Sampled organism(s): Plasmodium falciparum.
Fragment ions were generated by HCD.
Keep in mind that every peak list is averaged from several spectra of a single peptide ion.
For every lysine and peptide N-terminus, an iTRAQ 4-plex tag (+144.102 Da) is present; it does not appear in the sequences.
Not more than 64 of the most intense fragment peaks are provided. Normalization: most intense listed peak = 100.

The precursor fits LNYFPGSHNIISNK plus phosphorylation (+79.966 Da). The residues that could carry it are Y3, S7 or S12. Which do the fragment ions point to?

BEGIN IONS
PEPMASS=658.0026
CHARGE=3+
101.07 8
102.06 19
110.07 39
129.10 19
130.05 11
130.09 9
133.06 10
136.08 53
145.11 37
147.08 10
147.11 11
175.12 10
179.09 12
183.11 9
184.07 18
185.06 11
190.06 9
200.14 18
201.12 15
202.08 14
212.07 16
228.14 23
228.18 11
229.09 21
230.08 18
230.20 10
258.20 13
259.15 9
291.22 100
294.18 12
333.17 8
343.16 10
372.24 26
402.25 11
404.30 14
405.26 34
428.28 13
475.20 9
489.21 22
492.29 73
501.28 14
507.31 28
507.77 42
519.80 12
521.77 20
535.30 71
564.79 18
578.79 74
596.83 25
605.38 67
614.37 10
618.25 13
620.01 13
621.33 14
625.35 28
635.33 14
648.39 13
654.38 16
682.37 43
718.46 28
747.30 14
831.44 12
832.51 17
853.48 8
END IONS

Site assignment: S7 (LNYFPGS(ph)HNIISNK). S7 accounts for b(3) at 535.30 and b(4) at 682.37, which Y3 cannot do. Modification at S7 explains y(3) at 492.29, y(4) at 605.38 and y(5) at 718.46; modification at S12 does not.

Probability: 99%
Fragment annotation: 291.22: y(1); 578.79: b(9)-H3PO4++; 492.29: y(3); 535.30: b(3); 605.38: y(4); 136.08: Imm-Y; 682.37: b(4); 110.07: Imm-H; 145.11: whole tag; 405.26: y(2); 718.46: y(5); 625.35: parent-H3PO4+++; 507.31: a(3); 372.24: b(2); 596.83: y(10)-H3PO4++; 228.14: int NI; 521.77: b(8)-H3PO4++; 184.07: int SN-H2O; 200.14: int NI-CO; 832.51: y(6); 654.38: a(4); 201.12: int IS; 202.08: int SN; 635.33: b(10)-H3PO4++; 258.20: b(1); 519.80: y(8)-H3PO4++; 230.20: a(1); 183.11: int IS-H2O